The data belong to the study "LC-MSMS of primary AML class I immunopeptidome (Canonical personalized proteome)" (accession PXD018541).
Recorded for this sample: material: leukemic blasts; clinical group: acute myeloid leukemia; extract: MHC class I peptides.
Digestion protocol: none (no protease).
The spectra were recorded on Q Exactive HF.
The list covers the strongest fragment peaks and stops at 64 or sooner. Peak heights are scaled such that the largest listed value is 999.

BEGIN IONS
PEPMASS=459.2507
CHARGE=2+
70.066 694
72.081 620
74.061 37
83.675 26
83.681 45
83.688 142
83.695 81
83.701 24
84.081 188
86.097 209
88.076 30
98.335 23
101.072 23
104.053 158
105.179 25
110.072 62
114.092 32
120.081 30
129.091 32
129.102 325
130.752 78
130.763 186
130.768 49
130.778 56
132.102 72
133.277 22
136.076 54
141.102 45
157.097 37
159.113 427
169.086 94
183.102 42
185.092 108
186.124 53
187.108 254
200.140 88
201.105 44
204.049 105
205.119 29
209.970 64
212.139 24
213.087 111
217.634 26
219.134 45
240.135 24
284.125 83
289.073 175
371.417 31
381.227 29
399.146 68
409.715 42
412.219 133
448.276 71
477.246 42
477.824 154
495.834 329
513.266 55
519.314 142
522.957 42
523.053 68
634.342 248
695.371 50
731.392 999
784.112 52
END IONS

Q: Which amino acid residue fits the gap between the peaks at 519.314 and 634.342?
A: Subtraction gives 115.028, which matches the residue mass of aspartate (D) (115.027).

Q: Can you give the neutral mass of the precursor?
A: 916.487 Da, i.e. (m/z − 1.00728) × 2.

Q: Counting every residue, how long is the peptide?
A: 9 residues.

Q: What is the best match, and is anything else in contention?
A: VSPDAKTSL - firm, 99%

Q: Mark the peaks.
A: 731.392 [y7]; 70.066 [Imm-P]; 72.081 [Imm-V]; 159.113 [a2]; 187.108 [b2]; 634.342 [y6]; 86.097 [Imm-L/I]; 84.081 [Imm-K-NH3]; 519.314 [y5]; 412.219 [internal PDAK]; 213.087 [internal PD]; 185.092 [internal SP]; 200.140 [internal AK]; 284.125 [internal PDA]; 132.102 [y1]; 448.276 [y4]; 513.266 [internal PDAKT]; 219.134 [y2]; 409.715 [y8^2]; 74.061 [Imm-T]; 157.097 [internal SP-CO]; 114.092 [y1-H2O]

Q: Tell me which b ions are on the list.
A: b2.

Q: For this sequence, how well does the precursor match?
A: Theory gives m/z 459.2506; the error is then +0.3 ppm.

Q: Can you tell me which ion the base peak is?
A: m/z 731.392 is identified as y7, representing the last 7 residues (PDAKTSL), charge 1+.

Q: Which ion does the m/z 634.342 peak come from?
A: The identity of the m/z 634.342 peak is y6: the last 6 residues (DAKTSL), charge 1+.